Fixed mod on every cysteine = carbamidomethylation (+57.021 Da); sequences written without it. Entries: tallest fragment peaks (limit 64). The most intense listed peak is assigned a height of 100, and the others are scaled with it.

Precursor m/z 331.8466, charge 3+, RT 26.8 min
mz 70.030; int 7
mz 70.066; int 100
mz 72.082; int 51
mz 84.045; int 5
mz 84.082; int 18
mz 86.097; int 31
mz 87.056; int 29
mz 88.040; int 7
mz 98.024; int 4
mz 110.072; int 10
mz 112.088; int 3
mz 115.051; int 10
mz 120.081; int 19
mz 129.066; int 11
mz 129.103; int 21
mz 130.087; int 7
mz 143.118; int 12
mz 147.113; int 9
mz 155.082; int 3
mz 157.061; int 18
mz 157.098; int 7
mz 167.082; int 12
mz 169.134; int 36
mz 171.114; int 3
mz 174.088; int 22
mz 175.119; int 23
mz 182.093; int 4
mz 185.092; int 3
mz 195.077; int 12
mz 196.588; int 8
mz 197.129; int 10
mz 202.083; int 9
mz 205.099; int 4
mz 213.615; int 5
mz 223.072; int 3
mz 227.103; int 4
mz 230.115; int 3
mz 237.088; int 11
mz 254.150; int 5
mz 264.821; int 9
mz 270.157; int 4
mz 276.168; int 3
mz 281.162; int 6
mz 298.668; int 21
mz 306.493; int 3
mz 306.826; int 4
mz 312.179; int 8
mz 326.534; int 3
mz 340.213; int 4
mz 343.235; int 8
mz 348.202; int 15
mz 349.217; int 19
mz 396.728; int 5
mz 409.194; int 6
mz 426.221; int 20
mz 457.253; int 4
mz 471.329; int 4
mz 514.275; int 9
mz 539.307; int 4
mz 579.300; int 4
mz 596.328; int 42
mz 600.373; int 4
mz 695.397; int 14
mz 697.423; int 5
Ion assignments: y1 +R 175.12 | y2 +H 312.18 | y3 +N 426.22 | y3²⁺ 213.62 | y4 +I 539.31 | y4²⁺ 270.16 | y5 +G 596.33 | y5²⁺ 298.67 | y6 +V 695.40 | y6²⁺ 348.20 | y7²⁺ +P 396.73 | y7³⁺ 264.82 | b2 +NS 202.08 | y3-NH3 409.19 | y3-NH3²⁺ 205.10 | y5-NH3 579.30 | a1 87.06 | a2 174.09 | internal VG-CO 129.10 | internal GI-CO 143.12 | internal VG 157.10 | internal SP-H2O 167.08 | internal PV-CO 169.13 | internal GI 171.11 | internal SP 185.09 | internal PV 197.13 | internal PVG 254.15 | immonium P 70.07 | immonium V 72.08 | immonium L/I 86.10 | immonium H 110.07 | immonium R-NH3 112.09
What it could be:
1. NSPVGINHR [confident, 99%]
Modifications: none
Chemical formula: C41H68N16O13
Precursor mass error: +2.8 ppm
Bond coverage: 7 of 8
Protein match: Mitochondrial import inner membrane translocase subunit Tim17-A (Timm17a, Q9Z0V8)
Position in protein: 39-47
Protein's organism: Mus musculus
Stretches of unproven order: N1-S2

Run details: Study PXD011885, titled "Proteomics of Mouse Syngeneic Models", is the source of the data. Sample species: Mus musculus. Digestion enzyme: trypsin. Tandem mass spectra were obtained on Q Exactive by means of HCD fragmentation.